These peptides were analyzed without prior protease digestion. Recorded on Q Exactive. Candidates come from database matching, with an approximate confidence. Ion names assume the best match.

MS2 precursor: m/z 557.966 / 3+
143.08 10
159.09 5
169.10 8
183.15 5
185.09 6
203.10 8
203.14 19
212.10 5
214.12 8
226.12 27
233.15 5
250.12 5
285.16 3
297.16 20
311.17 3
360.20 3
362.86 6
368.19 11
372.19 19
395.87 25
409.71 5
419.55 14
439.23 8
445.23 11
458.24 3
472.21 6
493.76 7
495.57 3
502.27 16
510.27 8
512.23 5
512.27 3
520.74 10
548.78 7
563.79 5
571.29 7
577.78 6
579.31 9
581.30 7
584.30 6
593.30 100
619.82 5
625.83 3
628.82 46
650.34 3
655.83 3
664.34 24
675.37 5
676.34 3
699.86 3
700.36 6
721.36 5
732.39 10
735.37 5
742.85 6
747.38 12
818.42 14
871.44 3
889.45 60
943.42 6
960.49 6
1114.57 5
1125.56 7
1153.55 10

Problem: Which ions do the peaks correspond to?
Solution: 203.14 (y2 +AL), 675.37 (y15++), 169.10 (b2 +AP), 226.12 (b3 +G), 747.38 (b8), 818.42 (b9 +A), 409.71 (b9++), 889.45 (b10 +A), 445.23 (b10++), 493.76 (b11++ +P), 1114.57 (b12 +Q), 593.30 (b13++ +A), 628.82 (b14++ +A), 664.34 (b15++ +A), 699.86 (b16++ +A), 735.37 (b17++ +A), 871.44 (b10-H2O), 548.78 (b12-H2O++), 584.30 (b13-H2O++), 619.82 (b14-H2O++), 655.83 (b15-NH3++), 143.08 (AA internal), 185.09 (PS internal), 214.12 (AAA internal), 285.16 (AAAA internal), 297.16 (APQ internal), 368.19 (AAPQ internal), 439.23 (PQAAA internal), 510.27 (PQAAAA internal)

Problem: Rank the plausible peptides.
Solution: APGPSHTVAAPQAAAAAAL
Estimated probability: 99%

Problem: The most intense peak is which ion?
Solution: Peak at m/z 593.30, assigned b13++: the first 13 residues (APGPSHTVAAPQA), charge 2+.